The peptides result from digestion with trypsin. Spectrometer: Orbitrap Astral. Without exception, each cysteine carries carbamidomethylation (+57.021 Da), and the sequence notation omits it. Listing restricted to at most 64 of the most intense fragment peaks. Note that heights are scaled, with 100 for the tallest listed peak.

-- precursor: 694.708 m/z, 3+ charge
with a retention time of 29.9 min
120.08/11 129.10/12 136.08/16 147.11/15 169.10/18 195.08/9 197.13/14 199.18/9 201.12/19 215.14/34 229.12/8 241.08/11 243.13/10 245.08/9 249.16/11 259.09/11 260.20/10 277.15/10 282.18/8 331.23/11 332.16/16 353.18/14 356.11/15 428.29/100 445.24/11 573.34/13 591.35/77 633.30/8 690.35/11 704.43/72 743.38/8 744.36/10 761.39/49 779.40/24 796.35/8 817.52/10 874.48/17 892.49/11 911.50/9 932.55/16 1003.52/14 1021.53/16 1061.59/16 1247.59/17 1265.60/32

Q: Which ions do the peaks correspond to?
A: 147.11 is y1 +K; 260.20 is y2 +I; 331.23 is y3 +A; 428.29 is y4 +P; 591.35 is y5 +Y; 704.43 is y6 +L; 817.52 is y7 +I; 932.55 is y8 +D; 1061.59 is y9 +E; 243.13 is b2 +EL; 779.40 is b7; 892.49 is b8 +L; 1021.53 is b9 +E; 1265.60 is b11 +ED; 633.30 is b11++; 129.10 is y1-H2O; 911.50 is y16-H2O++; 353.18 is b3-H2O; 690.35 is b6-H2O; 761.39 is b7-H2O; 874.48 is b8-H2O; 1003.52 is b9-H2O; 1247.59 is b11-H2O; 215.14 is a2; 169.10 is internal PA; 201.12 is internal DI-CO; 229.12 is internal DI; 241.08 is internal EE-H2O; 245.08 is internal ED; 249.16 is internal LY-CO; 259.09 is internal EE; 277.15 is internal LY; 282.18 is internal PAI; 332.16 is internal YPA; 445.24 is internal LYPA; 136.08 is imm(Y)

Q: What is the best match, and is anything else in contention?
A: ELQVHTALEEDILYPAIK
Match probability: 99%
Other candidates: none

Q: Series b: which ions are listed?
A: b2, b7, b8, b9 and b11.